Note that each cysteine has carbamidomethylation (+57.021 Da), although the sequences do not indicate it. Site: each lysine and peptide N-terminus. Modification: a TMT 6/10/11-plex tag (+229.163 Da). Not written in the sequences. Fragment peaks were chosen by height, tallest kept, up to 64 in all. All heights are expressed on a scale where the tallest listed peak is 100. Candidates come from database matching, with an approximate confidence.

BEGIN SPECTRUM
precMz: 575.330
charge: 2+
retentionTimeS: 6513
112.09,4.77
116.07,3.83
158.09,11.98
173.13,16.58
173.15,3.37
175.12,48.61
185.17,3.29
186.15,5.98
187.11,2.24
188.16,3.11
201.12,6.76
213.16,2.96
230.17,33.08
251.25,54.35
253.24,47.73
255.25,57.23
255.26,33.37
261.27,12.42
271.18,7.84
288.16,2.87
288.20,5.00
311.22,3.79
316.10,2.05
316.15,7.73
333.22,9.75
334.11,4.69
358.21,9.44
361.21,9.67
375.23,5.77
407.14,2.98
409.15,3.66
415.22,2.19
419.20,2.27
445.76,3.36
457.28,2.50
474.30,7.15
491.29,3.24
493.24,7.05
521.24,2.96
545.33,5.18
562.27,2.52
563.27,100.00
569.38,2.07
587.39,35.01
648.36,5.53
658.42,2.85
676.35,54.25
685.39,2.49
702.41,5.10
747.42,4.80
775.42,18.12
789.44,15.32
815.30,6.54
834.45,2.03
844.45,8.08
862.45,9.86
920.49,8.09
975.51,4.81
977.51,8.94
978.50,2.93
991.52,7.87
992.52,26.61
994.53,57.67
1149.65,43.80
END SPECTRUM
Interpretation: MSDIVSLR (confidence 0.99)
Formula: C46[13C]4H89N12[15N]O15S; Calculated monoisotopic mass: 1148.6426 Da; Backbone bonds with an ion: 7 of 7; Species: Cyprinodon variegatus
Interpreted peaks:
- y1, 175.12
- y2, 288.20
- y3, 375.23
- y4, 474.30
- y5, 587.39
- y6, 702.41
- y7, 789.44
- b1, 361.21
- b3, 563.27
- b4, 676.35
- b5, 775.42
- b6, 862.45
- y1-17, 158.09
- y2-17, 271.18
- y3-17, 358.21
- y4-17, 457.28
- y5-18, 569.38
- y6-17, 685.39
- b6-18, 844.45
- a1, 333.22
- a4, 648.36
- a5, 747.42
- a6, 834.45
- prec, 1149.65
- int(SL-28), 173.13
- int(IV-28), 185.17
- int(VS), 187.11
- int(SL), 201.12
- int(IV), 213.16
- int(SDI), 316.15
- int(SDIV), 415.22
- Imm-R-17, 112.09
- whole tag, 230.17

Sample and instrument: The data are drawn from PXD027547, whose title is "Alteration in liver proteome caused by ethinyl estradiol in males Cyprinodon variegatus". Source species: Cyprinodon variegatus. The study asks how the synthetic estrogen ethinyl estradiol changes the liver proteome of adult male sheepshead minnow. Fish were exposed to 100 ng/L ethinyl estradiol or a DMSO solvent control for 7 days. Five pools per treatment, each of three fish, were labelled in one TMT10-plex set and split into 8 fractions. Sample details: run type: fraction series; material: liver; sex: male; TMT mix: 5 ethinyl estradiol 100 ng/L pools and 5 solvent control (DMSO) pools; time: 7 days exposure. The enzyme used for digestion was trypsin. The mass spectrometer used for acquisition was LTQ Orbitrap Elite.